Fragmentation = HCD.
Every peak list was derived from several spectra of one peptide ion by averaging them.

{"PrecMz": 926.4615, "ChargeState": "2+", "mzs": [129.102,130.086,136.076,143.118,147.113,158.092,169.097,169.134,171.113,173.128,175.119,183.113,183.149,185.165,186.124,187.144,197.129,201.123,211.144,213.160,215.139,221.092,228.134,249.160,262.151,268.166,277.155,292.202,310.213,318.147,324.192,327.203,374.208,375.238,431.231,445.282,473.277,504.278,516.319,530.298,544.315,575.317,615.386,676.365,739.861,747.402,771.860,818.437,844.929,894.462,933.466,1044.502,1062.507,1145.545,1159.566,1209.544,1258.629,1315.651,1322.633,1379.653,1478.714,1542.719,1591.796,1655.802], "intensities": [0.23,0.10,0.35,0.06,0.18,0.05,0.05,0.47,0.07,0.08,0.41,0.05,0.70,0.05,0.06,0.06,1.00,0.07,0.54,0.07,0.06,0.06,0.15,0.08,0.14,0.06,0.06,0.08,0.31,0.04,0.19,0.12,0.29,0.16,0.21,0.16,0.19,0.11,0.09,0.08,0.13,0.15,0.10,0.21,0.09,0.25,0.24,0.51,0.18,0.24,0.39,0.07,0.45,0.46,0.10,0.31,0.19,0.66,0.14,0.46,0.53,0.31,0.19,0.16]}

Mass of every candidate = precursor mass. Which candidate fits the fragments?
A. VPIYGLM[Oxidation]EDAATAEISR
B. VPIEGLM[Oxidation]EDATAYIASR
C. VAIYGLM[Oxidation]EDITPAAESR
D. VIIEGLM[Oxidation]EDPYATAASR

Best fit: A

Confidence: 99%
Identified fragments: 136.076 [Y immonium], 143.118 [int(GL-CO)], 158.092 [y1-NH3], 169.134 [a2], 171.113 [int(GL)], 173.128 [int(IS-CO)], 175.119 [y1], 183.113 [int(IS-H2O)], 183.149 [int(PI-CO)], 197.129 [b2], 201.123 [int(IS)], 211.144 [int(PI)], 221.092 [int(YG)], 249.160 [int(IY-CO)], 262.151 [y2], 277.155 [int(IY)], 292.202 [b3-H2O], 310.213 [b3], 318.147 [int(GLM[Oxidation])], 374.208 [int(PIY)], 375.238 [y3], 431.231 [int(PIYG)], 445.282 [a4], 473.277 [b4], 504.278 [y4], 530.298 [b5], 544.315 [int(PIYGL)], 575.317 [y5], 676.365 [y6], 739.861 [y14-CH4SO^2], 747.402 [y7], 771.860 [y14^2], 818.437 [y8], 894.462 [prec-CH4SO^2], 933.466 [y9], 1044.502 [y10-H2O], 1062.507 [y10], 1145.545 [y11-CH4SO], 1209.544 [y11], 1258.629 [y12-CH4SO], 1315.651 [y13-CH4SO], 1322.633 [y12], 1379.653 [y13], 1478.714 [y14-CH4SO], 1542.719 [y14], 1591.796 [y15-CH4SO], 1655.802 [y15]